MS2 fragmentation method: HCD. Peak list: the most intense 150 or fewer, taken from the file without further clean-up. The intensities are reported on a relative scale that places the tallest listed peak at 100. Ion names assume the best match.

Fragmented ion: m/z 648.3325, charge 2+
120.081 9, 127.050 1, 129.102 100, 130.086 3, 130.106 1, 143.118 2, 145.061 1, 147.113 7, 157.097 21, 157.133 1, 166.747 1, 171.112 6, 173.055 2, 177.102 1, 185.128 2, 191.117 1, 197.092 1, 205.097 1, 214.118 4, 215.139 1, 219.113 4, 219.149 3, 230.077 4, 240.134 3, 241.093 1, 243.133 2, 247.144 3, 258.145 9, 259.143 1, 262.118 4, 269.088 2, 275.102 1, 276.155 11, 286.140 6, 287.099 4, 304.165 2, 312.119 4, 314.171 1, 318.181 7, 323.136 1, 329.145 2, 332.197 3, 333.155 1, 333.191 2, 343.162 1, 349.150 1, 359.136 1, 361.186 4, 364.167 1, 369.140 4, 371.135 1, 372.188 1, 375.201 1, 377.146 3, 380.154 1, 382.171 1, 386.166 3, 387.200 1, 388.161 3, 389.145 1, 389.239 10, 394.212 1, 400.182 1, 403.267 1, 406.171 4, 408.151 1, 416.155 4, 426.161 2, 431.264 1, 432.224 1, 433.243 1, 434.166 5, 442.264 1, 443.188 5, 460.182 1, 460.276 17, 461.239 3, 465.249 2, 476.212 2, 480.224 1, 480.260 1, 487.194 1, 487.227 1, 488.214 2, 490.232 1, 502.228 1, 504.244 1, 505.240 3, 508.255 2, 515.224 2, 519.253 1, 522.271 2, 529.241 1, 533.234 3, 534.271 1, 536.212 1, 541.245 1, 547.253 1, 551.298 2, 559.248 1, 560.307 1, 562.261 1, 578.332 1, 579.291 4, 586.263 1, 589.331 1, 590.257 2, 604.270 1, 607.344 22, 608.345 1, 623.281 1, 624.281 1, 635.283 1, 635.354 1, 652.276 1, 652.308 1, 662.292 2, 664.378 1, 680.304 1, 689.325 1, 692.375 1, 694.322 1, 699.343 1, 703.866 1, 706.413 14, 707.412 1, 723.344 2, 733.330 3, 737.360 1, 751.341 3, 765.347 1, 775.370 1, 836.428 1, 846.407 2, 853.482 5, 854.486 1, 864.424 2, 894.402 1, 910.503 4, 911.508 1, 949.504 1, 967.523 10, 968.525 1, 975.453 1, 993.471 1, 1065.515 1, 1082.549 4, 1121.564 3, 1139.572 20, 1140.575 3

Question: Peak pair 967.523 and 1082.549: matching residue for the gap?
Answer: The distance between the peaks is 115.026, which fits the residue mass of aspartate (D), 115.027.

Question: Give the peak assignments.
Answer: y1+ (147.113) | y2+ (276.155) | y3+ (389.239) | y4+ (460.276) | y5+ (607.344) | y6+ (706.413) | y7+ (853.482) | y8+ (910.503) | y9+ (967.523) | y10+ (1082.549) | y11+ (1139.572) | b1+ (157.097) | b2+ (214.118) | b3+ (329.145) | b4+ (386.166) | b5+ (443.188) | b6+ (590.257) | b7+ (689.325) | y1-NH3+ (130.086) | y2-H2O+ (258.145) | y4-H2O+ (442.264) | y5-H2O+ (589.331) | y10-NH3+ (1065.515) | y11-H2O+ (1121.564) | a1+ (129.102) | a6+ (562.261) | GD-CO internal (145.061) | AL-CO internal (157.133) | GD internal (173.055) | GF-CO internal (177.102) | AL internal (185.128) | FA-CO internal (191.117) | GF internal (205.097) | LE-CO internal (215.139) | FA internal (219.113) | FV-CO internal (219.149) | GDG internal (230.077) | LE internal (243.133) | FV internal (247.144) | GGF internal (262.118) | GDGG internal (287.099) | GFV internal (304.165) | ALE internal (314.171) | VFA internal (318.181) | FAL internal (332.197) | GGFV internal (361.186) | DGGF internal (377.146) | FVF internal (394.212) | VFAL internal (431.264) | FALE internal (461.239) | FVFA internal (465.249) | F immonium (120.081) | a1+ isotope (130.106) | y5+ isotope (608.345) | y6+ isotope (707.412) | y7+ isotope (854.486) | y8+ isotope (911.508) | y9+ isotope (968.525) | y11+ isotope (1140.575)

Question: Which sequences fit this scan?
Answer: [Carbamyl]-IGDGGFVFALEK [99%]